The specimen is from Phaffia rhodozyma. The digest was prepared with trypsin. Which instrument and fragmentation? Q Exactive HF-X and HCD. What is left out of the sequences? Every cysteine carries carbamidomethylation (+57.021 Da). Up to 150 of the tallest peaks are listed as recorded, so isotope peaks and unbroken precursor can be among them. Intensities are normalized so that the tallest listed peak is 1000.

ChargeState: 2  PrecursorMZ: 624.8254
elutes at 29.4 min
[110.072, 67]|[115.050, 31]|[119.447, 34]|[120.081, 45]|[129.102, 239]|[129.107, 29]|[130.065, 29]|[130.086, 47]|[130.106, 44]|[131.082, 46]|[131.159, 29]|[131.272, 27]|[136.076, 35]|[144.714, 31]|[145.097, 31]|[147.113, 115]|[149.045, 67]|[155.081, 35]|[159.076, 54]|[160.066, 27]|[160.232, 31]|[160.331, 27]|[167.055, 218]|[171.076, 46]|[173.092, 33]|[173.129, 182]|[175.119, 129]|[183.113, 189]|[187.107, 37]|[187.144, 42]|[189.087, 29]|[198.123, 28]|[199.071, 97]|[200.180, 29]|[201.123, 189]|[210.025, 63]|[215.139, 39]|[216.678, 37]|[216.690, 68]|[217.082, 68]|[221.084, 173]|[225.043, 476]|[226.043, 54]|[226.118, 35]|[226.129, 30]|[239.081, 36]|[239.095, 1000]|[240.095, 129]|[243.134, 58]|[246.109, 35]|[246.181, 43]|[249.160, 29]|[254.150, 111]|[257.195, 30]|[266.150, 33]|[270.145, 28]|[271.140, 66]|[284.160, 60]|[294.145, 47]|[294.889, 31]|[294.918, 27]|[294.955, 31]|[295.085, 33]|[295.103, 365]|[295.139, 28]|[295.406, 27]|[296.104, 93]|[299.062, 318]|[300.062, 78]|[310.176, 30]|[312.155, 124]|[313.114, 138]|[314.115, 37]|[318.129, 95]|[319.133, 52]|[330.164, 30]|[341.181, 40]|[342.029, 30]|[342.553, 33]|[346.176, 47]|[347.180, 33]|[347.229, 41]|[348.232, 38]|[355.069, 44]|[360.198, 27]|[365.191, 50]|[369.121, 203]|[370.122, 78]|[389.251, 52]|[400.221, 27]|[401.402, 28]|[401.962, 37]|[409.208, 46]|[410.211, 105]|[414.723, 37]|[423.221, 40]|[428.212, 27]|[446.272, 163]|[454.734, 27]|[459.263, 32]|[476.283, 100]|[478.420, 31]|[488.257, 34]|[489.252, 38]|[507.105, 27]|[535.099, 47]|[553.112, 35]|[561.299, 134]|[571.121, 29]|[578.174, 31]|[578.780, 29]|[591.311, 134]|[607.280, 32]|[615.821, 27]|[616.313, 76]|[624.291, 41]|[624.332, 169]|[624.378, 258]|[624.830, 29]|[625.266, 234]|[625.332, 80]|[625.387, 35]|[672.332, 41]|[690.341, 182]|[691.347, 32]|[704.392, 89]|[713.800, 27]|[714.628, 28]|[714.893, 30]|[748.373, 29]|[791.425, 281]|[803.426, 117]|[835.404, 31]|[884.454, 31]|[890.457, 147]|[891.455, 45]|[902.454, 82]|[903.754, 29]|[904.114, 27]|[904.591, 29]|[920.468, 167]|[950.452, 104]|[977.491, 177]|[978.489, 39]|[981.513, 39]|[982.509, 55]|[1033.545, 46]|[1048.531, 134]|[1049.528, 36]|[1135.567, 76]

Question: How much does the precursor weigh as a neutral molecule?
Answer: 1247.636 Da, which is the difference m/z − 1.00728 multiplied by 2.

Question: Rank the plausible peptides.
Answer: LSASSLEDGK(+114.04)K
ID confidence: 0.99
Also possible: none

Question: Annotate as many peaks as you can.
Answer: 129.102 is y1-H2O | 183.113 is b2-H2O | 201.123 is b2 | 690.341 is y5 | 173.129 is a2 | 977.491 is y8 | 446.272 is y3 | 890.457 is y7 | 561.299 is y4 | 1048.531 is y9 | 312.155 is SLE-H2O internal | 803.426 is y6 | 147.113 is y1 | 254.150 is b3-H2O | 1135.567 is y10 | 616.313 is parent-NH3 2+ | 389.251 is y2 | 130.086 is y1-NH3 | 891.455 is y7 isotope | 672.332 is y5-H2O | 341.181 is b4-H2O | 978.489 is y8 isotope | 489.252 is y8 2+ | 1049.528 is y9 isotope | 246.109 is SAS internal | 691.347 is y5 isotope | 330.164 is SLE internal | 624.830 is parent 2+ | 428.212 is b5-H2O | 615.821 is parent-H2O 2+